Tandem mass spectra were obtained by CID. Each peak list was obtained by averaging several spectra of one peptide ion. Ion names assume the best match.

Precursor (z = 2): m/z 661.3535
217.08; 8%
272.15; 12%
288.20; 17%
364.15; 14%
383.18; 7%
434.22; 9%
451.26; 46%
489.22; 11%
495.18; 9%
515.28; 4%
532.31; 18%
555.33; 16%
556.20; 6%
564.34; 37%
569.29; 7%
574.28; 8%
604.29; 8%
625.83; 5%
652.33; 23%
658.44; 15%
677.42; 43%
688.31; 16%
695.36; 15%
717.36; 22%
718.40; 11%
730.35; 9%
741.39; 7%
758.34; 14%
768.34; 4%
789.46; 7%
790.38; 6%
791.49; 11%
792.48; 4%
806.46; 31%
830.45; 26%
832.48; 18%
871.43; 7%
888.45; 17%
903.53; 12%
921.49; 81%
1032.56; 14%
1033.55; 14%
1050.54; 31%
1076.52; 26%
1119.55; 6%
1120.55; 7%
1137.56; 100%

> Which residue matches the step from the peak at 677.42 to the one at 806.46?
The peaks are 129.04 apart, matching glutamate (E) with residue mass 129.04.

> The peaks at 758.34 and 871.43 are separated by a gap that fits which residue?
The interval measures 113.09 and matches leucine or isoleucine (L/I), residue mass 113.08.

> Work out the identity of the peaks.
ion	m/z
internal SE	217.08
b3	272.15
y2	288.20
b4-H2O	383.18
y3	451.26
y4	564.34
y9++	569.29
y10++	625.83
p-H2O++	652.33
y5	677.42
a7	730.35
b7	758.34
y6	806.46
b8	871.43
y7	921.49
y8	1050.54
y9-H2O	1119.55
y9-NH3	1120.55
y9	1137.56

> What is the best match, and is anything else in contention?
1) ALSEDELLYLR - 99%

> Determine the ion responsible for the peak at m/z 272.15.
m/z 272.15 is due to b3, that is, the first 3 residues (ALS), charge 1+.

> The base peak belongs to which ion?
Peak at m/z 1137.56, assigned y9: the last 9 residues (SEDELLYLR), charge 1+.